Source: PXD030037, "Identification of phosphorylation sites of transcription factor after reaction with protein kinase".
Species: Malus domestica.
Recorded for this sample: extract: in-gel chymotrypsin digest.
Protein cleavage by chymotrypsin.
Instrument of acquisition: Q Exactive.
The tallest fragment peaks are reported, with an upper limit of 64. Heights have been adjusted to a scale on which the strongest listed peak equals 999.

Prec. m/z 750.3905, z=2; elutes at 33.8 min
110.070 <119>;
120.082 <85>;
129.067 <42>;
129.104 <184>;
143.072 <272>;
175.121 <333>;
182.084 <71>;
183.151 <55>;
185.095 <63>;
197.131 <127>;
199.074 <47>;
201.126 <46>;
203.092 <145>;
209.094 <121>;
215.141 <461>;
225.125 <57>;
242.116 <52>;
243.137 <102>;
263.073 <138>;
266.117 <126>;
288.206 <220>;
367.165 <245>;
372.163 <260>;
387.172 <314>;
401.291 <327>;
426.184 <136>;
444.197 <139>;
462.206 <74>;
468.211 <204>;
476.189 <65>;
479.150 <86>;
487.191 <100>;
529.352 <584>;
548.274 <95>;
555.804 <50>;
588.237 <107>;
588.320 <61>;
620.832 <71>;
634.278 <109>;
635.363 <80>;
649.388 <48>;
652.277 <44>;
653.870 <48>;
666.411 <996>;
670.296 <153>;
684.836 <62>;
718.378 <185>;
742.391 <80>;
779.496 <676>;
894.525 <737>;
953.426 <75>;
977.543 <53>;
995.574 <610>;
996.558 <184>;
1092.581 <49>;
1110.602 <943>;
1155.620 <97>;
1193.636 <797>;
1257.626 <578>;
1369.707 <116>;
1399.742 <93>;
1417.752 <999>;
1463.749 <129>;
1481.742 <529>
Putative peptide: ELM(ox)DTDLHQIIR
Chance of being right: 99%
Other contenders: nothing close
Mods: oxidation on M3
Precursor error: +14.3 ppm
Matched intensity: 54%
Bonds covered: 10 of 11
Neutral mass: 1498.766 Da
Cleavage: one end was not made by the enzyme
Peak identities: 110.070 imm H, 175.121 y1, 215.141 a2, 225.125 b2-H2O, 243.137 b2, 263.073 internal M(ox)D, 288.206 y2, 372.163 b3-H2O, 401.291 y3, 479.150 internal M(ox)DTD, 487.191 b4-H2O, 529.352 y4, 555.804 y9²⁺, 588.237 b5-H2O, 649.388 y5-NH3, 666.411 y5, 779.496 y6, 894.525 y7, 995.574 y8, 1110.602 y9, 1193.636 y10-CH4SO